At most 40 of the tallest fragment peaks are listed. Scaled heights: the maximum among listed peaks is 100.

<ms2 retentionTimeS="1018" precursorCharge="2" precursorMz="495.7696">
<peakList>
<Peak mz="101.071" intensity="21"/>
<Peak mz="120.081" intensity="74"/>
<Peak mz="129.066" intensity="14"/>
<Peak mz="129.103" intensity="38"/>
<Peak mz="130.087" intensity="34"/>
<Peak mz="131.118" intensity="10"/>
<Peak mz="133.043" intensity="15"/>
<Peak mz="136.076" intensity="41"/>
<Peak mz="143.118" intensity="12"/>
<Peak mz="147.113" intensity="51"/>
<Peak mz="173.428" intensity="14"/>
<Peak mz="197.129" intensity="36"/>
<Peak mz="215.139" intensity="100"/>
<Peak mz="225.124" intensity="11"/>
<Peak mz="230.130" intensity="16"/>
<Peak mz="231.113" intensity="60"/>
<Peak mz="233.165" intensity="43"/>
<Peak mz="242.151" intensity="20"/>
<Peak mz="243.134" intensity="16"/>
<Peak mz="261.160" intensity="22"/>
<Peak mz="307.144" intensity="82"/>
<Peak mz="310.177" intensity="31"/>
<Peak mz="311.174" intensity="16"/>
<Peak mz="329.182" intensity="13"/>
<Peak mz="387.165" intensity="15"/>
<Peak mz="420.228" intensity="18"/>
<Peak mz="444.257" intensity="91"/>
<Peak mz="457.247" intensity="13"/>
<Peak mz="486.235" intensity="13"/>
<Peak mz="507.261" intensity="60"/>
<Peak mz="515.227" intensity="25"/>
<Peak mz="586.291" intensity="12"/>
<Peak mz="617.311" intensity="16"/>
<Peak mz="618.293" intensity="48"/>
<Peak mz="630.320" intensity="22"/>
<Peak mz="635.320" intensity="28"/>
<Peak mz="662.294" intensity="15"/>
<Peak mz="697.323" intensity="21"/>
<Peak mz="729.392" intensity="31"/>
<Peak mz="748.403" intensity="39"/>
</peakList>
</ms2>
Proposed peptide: EILQSIC[+57.0215]K
Posterior probability: 99%
Modified residues: carbamidomethylation on C7
Chemical formula: C42H75N11O14S
Calculated mass: 989.5216 Da
Error: +3.1 ppm
Matched intensity: 50%
Backbone bonds with an ion: 6 of 7
Neutral mass: 989.525 Da
Order not fixed by the main ion series: E1-I2
Marked peaks:
y1 147.113
y2 307.144
y3 420.228
y4 507.261
y5 635.320
y6 748.403
b2 243.134
y1-H2O 129.103
y1-NH3 130.087
y5-H2O 617.311
y5-NH3 618.293
b2-H2O 225.124
a2 215.139
internal LQ 242.151
internal LQS-H2O 311.174
internal LQS 329.182
imm. Q 101.071
imm. C(cam) 133.043

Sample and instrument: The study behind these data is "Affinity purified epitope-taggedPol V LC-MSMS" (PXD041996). The biological source of the sample is Arabidopsis thaliana. RNA polymerase V was affinity purified from an Arabidopsis thaliana T87 cell line stably expressing FLAG-tagged NRPE1 and analysed by LC-MS/MS to confirm its subunit composition, supporting a cryo-EM structure of the Pol V elongation complex bound to KTF1. A single run was acquired. Sample conditions: strain: T87 cell line; material: cultured cells; genotype: stably expressing 3xFLAG-10xHis-NRPE1 and GFP; extract: anti-FLAG affinity purified Pol V complex; medium: JPL3 medium. Enzyme used for proteolysis: trypsin. Instrument = Q Exactive; fragmentation = HCD.